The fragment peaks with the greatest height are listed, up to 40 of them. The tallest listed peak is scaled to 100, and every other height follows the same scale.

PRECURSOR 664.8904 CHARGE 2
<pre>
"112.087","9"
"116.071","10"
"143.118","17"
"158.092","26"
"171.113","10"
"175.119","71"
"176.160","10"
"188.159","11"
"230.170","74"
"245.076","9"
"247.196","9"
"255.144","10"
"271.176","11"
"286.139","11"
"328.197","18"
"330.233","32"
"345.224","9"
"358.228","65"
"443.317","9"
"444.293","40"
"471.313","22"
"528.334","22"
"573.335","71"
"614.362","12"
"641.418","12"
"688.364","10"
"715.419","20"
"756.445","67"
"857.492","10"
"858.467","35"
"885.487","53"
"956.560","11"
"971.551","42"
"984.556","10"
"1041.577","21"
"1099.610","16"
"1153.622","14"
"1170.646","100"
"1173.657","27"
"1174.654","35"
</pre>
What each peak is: 112.087 immonium R-NH3, 143.118 int. IG-CO, 158.092 y1-NH3, 171.113 int. IG, 175.119 y1, 230.170 intact tag, 245.076 int. DE, 271.176 y2-NH3, 286.139 int. GLD, 328.197 y3-NH3, 330.233 a1, 345.224 y3, 358.228 b1, 443.317 a2, 444.293 y4, 471.313 b2, 528.334 b3, 573.335 y5, 641.418 b4, 688.364 y6, 756.445 b5, 857.492 a6, 858.467 y8, 885.487 b6, 956.560 a7, 971.551 y9, 984.556 b7, 1041.577 b8
Putative IDs: {"[+229.1629]-QIGLDEVGLR": "confident"}
Mods: a TMT 6/10/11-plex tag on the N-terminus
Molecular formula: C55[13C]4H102N15[15N]O18
Calculated monoisotopic mass: 1327.7663 Da
Mass error: -0.0 ppm
Share of listed intensity explained: 74%
Bonds covered: 9 of 9
Precursor neutral mass: 1327.766 Da

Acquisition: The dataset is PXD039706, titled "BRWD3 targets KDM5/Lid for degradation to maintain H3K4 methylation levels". The sample was taken from Drosophila melanogaster. Sample details: material: embryos; time: 18-24 h after egg laying; extract: anti-HA immunoprecipitation; mixed conditions: BRWD3-HA IP and Oregon-R control IP, 3 replicates each. Proteolytic enzyme: trypsin. Setup: Orbitrap Fusion, HCD.